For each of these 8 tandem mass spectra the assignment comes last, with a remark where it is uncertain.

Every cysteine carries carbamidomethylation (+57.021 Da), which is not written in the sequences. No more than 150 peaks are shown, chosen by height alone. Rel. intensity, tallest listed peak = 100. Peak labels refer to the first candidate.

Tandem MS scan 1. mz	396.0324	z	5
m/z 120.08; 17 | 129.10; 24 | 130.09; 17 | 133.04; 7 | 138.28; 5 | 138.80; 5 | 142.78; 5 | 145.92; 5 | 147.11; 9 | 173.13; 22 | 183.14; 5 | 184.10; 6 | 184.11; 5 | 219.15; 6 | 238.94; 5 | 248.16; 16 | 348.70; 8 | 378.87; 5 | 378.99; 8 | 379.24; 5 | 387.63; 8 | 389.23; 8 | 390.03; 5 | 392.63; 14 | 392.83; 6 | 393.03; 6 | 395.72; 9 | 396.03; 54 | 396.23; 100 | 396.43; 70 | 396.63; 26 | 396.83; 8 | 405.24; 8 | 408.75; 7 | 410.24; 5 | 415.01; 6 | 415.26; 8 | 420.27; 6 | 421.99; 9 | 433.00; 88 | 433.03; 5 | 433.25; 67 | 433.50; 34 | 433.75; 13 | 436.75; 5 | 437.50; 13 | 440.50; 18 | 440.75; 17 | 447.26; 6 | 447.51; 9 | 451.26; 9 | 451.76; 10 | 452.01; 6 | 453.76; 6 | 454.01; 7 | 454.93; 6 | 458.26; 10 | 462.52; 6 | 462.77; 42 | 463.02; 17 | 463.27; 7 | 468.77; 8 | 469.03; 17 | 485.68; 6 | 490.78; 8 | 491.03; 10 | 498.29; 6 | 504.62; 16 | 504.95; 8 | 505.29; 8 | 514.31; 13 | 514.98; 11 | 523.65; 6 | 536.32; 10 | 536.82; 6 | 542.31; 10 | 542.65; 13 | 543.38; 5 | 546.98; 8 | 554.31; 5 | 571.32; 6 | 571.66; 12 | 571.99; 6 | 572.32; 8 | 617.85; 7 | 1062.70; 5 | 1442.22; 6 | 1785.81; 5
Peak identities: none
Sequences that fit: unidentified

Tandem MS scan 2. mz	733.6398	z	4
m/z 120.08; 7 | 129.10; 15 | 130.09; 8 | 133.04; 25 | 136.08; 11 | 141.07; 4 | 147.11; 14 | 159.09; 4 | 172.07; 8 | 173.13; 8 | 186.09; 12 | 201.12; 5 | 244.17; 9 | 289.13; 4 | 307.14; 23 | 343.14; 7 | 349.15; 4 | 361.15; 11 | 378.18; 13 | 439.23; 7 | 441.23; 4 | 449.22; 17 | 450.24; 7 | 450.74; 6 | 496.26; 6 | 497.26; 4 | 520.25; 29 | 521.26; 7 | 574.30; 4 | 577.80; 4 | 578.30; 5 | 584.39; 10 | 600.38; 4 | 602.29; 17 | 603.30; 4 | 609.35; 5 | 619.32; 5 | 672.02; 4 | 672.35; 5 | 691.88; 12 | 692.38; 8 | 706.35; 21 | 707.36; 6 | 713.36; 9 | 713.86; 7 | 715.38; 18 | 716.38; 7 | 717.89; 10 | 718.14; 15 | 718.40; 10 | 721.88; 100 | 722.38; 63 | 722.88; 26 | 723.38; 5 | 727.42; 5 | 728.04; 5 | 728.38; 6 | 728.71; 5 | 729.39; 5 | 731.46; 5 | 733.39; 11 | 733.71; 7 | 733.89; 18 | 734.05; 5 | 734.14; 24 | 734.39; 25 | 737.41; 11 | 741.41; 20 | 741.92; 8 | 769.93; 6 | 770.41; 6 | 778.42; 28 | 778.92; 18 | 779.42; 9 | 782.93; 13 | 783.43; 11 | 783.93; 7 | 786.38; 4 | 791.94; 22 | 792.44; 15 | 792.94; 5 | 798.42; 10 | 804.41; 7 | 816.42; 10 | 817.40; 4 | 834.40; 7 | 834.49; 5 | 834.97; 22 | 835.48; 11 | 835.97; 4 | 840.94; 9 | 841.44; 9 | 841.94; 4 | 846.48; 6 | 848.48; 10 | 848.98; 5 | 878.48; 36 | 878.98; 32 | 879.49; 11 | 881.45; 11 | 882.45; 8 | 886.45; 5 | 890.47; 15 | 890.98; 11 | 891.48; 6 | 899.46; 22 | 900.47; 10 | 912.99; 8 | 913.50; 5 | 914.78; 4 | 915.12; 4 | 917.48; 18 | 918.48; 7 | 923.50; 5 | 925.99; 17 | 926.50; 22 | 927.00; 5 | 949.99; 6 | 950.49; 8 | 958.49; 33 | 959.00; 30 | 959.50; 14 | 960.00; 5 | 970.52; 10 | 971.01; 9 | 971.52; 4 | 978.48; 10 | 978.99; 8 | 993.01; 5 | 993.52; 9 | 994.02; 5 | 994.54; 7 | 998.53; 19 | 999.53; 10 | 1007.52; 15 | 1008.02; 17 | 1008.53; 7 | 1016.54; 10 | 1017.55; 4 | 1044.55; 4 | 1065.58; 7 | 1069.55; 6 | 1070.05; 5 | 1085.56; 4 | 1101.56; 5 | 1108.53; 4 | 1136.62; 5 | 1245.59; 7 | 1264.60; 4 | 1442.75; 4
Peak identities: none
Sequences that fit: unassigned

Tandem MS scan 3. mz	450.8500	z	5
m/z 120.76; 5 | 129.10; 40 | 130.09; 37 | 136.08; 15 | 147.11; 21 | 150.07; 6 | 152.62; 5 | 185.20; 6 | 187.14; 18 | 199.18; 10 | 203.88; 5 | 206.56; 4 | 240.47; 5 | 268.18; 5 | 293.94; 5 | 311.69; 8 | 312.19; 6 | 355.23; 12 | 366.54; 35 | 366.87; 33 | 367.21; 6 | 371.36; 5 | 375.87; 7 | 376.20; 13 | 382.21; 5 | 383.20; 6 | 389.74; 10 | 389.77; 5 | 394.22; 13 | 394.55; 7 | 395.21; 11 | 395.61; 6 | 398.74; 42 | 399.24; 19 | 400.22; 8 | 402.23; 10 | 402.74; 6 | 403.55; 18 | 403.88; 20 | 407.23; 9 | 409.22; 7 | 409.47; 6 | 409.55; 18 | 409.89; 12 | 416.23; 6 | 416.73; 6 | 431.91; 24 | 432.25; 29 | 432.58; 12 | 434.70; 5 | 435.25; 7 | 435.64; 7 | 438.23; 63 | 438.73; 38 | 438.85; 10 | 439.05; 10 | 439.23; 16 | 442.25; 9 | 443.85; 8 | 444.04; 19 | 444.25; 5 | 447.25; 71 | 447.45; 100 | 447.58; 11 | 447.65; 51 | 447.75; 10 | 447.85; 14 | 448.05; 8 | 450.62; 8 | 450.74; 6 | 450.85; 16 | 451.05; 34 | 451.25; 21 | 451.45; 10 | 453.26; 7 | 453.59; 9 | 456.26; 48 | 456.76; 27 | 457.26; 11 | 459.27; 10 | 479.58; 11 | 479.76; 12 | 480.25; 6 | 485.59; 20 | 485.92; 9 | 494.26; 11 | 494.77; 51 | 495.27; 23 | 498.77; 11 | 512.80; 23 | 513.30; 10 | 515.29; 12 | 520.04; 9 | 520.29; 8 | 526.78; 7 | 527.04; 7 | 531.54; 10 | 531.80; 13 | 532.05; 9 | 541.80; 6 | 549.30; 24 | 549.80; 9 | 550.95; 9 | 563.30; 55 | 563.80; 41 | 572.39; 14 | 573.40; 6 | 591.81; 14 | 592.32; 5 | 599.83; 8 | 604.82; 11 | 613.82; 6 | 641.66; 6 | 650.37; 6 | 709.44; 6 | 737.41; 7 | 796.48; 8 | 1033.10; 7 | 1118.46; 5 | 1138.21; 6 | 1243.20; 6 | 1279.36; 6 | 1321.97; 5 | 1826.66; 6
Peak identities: none
Sequences that fit: no peptide assigned

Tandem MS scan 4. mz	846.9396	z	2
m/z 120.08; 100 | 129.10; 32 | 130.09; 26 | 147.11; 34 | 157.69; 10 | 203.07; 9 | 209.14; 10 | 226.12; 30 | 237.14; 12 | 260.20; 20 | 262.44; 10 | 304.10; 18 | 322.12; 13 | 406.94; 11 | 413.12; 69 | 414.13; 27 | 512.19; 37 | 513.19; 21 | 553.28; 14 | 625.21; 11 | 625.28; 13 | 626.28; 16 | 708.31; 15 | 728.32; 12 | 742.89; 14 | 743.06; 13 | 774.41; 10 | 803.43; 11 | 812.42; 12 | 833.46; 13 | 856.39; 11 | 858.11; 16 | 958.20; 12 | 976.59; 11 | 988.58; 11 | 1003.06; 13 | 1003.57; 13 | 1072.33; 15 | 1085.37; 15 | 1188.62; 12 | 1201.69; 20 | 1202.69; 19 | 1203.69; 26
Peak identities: none
Sequences that fit: no peptide assigned

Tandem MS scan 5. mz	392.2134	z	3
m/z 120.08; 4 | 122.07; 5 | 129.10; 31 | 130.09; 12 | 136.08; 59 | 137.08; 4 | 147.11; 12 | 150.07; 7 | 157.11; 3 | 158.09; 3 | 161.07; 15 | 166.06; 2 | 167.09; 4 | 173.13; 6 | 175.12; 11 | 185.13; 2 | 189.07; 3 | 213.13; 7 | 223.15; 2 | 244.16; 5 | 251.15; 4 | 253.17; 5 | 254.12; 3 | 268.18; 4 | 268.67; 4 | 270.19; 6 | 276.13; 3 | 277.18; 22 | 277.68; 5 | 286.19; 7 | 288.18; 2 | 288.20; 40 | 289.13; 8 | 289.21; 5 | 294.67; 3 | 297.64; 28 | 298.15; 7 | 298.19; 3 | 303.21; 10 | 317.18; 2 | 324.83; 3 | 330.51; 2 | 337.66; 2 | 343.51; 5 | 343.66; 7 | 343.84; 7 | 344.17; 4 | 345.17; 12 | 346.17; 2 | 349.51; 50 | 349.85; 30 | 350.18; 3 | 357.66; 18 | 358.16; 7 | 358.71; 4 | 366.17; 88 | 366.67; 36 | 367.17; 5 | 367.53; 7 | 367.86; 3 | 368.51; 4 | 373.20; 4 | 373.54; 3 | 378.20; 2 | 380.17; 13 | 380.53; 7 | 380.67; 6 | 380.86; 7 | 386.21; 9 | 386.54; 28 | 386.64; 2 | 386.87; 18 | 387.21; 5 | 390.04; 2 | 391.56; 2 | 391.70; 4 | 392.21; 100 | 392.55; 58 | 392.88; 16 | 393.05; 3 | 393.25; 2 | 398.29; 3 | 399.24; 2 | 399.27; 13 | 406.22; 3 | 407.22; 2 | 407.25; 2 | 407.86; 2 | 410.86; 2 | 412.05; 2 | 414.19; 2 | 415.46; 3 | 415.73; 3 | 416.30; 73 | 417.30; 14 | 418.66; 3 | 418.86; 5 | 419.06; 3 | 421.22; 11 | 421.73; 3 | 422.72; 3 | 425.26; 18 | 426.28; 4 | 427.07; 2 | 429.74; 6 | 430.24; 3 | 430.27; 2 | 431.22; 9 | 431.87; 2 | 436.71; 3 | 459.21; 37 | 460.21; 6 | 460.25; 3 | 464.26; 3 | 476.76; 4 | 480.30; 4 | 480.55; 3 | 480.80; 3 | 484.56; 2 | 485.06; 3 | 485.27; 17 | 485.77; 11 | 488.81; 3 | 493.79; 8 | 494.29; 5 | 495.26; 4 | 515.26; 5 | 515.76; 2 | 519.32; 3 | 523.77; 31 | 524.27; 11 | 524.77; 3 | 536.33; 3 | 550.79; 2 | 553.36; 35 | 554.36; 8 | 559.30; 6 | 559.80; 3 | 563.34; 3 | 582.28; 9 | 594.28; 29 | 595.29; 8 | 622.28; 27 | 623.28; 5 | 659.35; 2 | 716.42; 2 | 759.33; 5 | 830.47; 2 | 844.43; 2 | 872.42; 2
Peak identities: none
Sequences that fit: no confident match

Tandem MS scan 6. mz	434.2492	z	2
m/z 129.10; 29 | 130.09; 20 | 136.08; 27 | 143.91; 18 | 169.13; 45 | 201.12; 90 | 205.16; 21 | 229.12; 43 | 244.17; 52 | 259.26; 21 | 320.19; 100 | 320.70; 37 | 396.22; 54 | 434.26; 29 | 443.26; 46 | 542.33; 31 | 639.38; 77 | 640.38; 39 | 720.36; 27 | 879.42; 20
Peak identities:
m/z 244.17: y2
m/z 443.26: y4
m/z 542.33: y5
m/z 639.38: y6
m/z 320.19: y6^2+
m/z 229.12: b2
m/z 129.10: y1-H2O
m/z 130.09: y1-NH3
m/z 201.12: a2
m/z 396.22: int PVAQ
m/z 320.70: y6^2+ 13C
m/z 640.38: y6 13C
Sequences that fit: {"VEPVAQPK": "fairly high, 90%"}

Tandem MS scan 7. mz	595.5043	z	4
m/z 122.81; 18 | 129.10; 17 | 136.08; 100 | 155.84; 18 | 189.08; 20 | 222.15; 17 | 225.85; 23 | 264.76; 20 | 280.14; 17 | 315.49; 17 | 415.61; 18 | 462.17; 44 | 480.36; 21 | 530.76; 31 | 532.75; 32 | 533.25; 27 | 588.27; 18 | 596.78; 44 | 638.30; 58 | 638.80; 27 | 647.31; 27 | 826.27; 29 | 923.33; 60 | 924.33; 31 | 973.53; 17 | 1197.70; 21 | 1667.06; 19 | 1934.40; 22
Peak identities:
m/z 826.27: y6
m/z 923.33: y7
m/z 462.17: y7^2+
m/z 532.75: b9^2+
m/z 647.31: b11^2+
m/z 129.10: y1-H2O
m/z 588.27: b10-NH3^2+
m/z 638.30: b11-H2O^2+
m/z 136.08: immonium Y
m/z 533.25: b9^2+ 13C
m/z 638.80: b11-H2O^2+ 13C
m/z 924.33: y7 13C
Sequences that fit: {"NTHNNNRNVQTYPCDECDK": "low, 60%"}

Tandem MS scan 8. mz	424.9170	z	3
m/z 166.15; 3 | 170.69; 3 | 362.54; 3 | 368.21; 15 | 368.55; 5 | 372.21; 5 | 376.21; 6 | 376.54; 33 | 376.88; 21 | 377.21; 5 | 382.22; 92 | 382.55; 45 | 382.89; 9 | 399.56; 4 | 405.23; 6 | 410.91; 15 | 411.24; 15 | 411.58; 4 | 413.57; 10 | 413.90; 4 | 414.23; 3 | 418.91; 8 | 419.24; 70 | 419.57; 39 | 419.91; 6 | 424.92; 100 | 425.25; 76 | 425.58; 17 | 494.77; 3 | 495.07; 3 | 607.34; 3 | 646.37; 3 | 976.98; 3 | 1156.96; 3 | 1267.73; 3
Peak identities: none
Sequences that fit: no reliable match

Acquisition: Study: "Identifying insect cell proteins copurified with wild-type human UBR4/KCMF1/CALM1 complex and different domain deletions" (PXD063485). The sample originates from Trichoplusia ni. Sample conditions: strain: High Five cells; material: purified recombinant human UBR4/KCMF1/CALM1 complex with copurified insect proteins; extract: HisTrap affinity and size-exclusion purification. Protease for the digest: trypsin. The peptide ions were fragmented by HCD; the mass spectrometer was Orbitrap Exploris 480.